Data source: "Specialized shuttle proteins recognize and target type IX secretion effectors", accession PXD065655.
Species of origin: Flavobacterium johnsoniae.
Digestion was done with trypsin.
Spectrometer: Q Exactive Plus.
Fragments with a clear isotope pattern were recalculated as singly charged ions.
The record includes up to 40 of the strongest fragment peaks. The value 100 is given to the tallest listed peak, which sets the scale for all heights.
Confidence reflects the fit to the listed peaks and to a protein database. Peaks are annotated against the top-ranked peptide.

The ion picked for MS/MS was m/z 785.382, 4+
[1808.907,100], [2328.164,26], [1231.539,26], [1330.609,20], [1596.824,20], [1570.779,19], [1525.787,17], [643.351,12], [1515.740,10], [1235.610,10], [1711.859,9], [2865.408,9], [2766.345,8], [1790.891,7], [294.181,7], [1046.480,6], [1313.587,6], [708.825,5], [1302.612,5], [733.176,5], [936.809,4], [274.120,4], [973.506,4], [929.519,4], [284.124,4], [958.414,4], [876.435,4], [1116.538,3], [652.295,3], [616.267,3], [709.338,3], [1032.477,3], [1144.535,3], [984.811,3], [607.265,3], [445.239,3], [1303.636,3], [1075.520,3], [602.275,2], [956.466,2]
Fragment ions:
y2 294.18
y8 929.52
y13 1525.79
y14 1596.82
y15 1711.86
y16 1808.91
y26 2766.35
y27 2865.41
y28(3+) 984.81
b2 274.12
b12 1231.54
b12(2+) 616.27
b13 1330.61
y16-H2O 1790.89
y24-H2O(2+) 1302.61
b12-H2O(2+) 607.27
b13-NH3 1313.59
b20-H2O(2+) 1032.48
int(PDA) 284.12
Possible peptides:
- WSVSGDREDAAGVPDAPSHFQH(+57.02)TAGLVFK (less likely)